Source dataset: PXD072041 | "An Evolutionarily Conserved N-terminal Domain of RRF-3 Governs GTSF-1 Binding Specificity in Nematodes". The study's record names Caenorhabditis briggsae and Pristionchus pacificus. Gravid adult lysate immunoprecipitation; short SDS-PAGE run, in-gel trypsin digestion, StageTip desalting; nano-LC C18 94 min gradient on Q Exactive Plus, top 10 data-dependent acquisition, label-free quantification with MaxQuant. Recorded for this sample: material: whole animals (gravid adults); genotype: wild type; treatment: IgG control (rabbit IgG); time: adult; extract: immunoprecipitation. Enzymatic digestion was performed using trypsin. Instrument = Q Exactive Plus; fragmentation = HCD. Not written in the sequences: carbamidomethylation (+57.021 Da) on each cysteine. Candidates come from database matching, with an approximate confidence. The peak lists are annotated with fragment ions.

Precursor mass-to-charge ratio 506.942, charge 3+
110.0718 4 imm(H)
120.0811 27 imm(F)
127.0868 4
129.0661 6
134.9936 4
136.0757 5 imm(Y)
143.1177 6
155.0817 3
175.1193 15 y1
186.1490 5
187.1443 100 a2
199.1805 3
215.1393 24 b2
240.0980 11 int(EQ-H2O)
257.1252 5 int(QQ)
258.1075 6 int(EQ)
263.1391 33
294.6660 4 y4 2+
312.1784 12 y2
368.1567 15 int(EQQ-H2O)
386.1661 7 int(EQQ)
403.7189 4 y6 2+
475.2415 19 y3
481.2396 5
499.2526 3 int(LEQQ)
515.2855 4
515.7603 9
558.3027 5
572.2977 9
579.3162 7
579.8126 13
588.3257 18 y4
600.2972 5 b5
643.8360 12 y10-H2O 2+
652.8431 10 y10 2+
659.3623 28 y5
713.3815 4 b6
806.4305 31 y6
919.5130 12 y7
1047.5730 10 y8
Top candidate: TLEQQLFALYHR (very strong, 99%)
Modified residues: none | Share of listed intensity explained: 77% | Protein's organism: Pristionchus pacificus | Neutral mass: 1517.804 Da | Order not fixed by the main ion series: T1-L2, E3-Q4